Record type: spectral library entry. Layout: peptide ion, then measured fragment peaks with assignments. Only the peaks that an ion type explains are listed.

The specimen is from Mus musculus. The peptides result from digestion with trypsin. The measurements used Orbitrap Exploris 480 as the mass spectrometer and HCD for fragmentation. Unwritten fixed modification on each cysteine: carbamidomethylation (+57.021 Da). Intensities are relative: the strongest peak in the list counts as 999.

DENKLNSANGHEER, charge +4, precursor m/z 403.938
110.071, 999 <imm(H)>
175.119, 325 <y1>
217.082, 312 <a2>
245.077, 94 <b2>
285.634, 182 <y4 2+>
304.162, 191 <y2>
314.146, 129 <y5 2+>
362.655, 96 <y6-NH3 2+>
371.166, 216 <y6 2+>
406.683, 94 <y7 2+>
433.204, 266 <y3>
450.204, 144 <y8 2+>
498.712, 121 <y9-NH3 2+>
570.259, 93 <y4>
627.285, 239 <y5>
741.325, 218 <y6>
P(correct): 99%

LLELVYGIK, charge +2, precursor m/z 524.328
129.102, 197 <y1-H2O>
136.076, 170 <imm(Y)>
147.113, 210 <y1>
199.180, 999 <a2>
227.175, 424 <b2>
317.217, 197 <y3>
480.281, 367 <y4>
579.346, 161 <y5>
692.429, 259 <y6>
821.461, 743 <y7>
934.550, 164 <y8>
P(correct): 99%